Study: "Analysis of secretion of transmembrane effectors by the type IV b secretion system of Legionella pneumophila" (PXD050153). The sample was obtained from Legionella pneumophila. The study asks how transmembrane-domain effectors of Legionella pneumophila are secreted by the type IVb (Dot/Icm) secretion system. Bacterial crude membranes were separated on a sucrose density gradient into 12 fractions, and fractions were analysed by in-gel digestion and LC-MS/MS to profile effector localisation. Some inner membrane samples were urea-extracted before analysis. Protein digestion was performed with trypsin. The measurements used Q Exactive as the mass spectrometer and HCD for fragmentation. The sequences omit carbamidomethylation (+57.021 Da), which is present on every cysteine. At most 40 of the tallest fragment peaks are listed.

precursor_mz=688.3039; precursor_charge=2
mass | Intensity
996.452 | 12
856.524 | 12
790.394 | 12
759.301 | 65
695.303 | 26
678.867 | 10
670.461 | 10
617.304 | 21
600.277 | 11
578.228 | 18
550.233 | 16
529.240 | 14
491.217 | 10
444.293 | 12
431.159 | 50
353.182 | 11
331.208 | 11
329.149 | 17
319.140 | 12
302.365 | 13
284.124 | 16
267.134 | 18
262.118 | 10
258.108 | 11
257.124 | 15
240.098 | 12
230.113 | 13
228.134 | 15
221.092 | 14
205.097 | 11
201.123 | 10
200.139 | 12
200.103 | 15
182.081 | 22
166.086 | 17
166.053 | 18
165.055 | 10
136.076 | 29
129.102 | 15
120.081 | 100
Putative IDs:
1) AQGFNVPGEM(+15.99)FY | 0.85
Modified residues: oxidation on M10; Calculated mass: 1374.5914 Da; Error: +1.3 ppm; Bonds covered: 5 of 11; Observed mass: 1374.593 Da; Order not shown by the fragments: A1-Q2, F4-V6, P7-M10
Fragment ions: y1 +Y at 182.081, y2 +F at 329.149, y6 at 759.301, b2 +AQ at 200.103, b3 +G at 257.124, b6 +FNV at 617.304, y6-CH4SO at 695.303, b3-NH3 at 240.098, b6-NH3 at 600.277, internal GF at 205.097, internal FN at 262.118, internal PGE at 284.124, internal GFN at 319.140, internal PGEM(+15.99) at 431.159, internal PGEM(+15.99)F at 578.228, immonium F at 120.081, immonium Y at 136.076